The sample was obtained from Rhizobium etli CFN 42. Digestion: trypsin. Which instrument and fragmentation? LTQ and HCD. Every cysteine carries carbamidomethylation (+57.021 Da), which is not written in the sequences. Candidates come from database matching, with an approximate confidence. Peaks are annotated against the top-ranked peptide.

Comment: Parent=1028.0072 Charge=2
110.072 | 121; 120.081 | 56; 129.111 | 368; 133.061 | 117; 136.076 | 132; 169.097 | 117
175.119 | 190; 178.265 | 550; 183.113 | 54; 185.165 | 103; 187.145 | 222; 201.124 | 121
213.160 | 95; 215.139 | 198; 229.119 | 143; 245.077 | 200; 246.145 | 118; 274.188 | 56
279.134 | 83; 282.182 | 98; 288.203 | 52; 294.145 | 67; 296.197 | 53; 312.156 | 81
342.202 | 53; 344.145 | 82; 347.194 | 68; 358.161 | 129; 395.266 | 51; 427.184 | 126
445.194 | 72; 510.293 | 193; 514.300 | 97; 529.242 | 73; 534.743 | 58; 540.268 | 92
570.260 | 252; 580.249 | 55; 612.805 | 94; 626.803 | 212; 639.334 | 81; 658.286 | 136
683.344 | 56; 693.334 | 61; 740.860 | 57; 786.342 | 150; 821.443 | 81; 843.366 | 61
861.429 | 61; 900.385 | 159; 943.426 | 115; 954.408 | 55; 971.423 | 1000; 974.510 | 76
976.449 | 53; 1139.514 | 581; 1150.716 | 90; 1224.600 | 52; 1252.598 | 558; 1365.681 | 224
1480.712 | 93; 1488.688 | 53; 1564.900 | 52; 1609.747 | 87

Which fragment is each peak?
110.072 = immonium H, 133.061 = y1, 136.076 = immonium Y, 169.097 = internal-AP, 183.113 = internal-VT-H2O, 187.145 = internal-TL-CO, 201.124 = internal-VT, 215.139 = internal-TL, 229.119 = y2-NH3, 245.077 = internal-DE, 246.145 = y2, 282.182 = internal-PAI, 342.202 = internal-IID, 344.145 = internal-DEV, 347.194 = y3, 358.161 = internal-IDE, 395.266 = internal-PAII, 445.194 = internal-DEVT, 510.293 = internal-PAIID, 529.242 = b4, 534.743 = b10 2+, 570.260 = b11 2+, 626.803 = b12 2+, 639.334 = internal-PAIIDE, 658.286 = b5, 683.344 = b13 2+, 740.860 = b14 2+, 786.342 = b6, 843.366 = b7, 900.385 = b8, 943.426 = a9, 971.423 = b9, 1139.514 = b11, 1224.600 = a12, 1252.598 = b12, 1365.681 = b13, 1480.712 = b14, 1609.747 = b15

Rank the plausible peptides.
1. YDIHEQGGAPAIIDEVTLN, very strong